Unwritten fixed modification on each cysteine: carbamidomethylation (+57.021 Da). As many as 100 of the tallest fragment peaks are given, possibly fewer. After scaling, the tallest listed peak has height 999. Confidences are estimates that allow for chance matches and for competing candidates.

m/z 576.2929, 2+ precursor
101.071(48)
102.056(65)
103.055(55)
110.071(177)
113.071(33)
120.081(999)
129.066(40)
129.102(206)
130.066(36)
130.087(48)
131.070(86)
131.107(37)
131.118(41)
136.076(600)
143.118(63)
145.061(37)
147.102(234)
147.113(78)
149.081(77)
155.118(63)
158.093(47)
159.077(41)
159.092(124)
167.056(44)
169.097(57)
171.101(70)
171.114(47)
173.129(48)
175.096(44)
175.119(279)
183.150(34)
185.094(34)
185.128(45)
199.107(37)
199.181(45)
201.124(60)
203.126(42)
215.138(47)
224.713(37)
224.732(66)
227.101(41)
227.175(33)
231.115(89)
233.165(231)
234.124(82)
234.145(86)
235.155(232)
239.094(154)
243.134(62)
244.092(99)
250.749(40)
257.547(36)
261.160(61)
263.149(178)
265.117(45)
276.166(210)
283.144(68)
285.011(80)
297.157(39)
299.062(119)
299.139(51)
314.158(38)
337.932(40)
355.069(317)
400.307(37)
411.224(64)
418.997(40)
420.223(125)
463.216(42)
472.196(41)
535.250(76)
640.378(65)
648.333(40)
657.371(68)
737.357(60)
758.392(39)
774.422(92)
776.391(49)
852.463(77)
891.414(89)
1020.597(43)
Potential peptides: {"LFDQLDWSK": "99%"}
Mods: none
Monoisotopic mass: 1150.5659 Da
Explained intensity: 29%
Protein match: EF-hand domain-containing protein (CHLRE_06g306750v5, A0A2K3DRE3)
Residues whose order the peaks leave open: L1-F2
Peak assignments: 101.071 = imm(Q) | 120.081 = imm(F) | 129.102 = y1-H2O | 130.087 = y1-NH3 | 147.113 = y1 | 159.092 = imm(W) | 233.165 = a2 | 234.145 = y2 | 261.160 = b2 | 420.223 = y3 | 535.250 = y4 | 648.333 = y5 | 776.391 = y6 | 891.414 = y7

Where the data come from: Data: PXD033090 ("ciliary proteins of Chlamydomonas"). Sample: Chlamydomonas reinhardtii. Recorded for this sample: strain: 21gr (CC-1690, mt+); genotype: wild type; material: cilia. The proteins underwent trypsin digestion. Spectra were acquired by HCD fragmentation; the instrument was Q Exactive HF.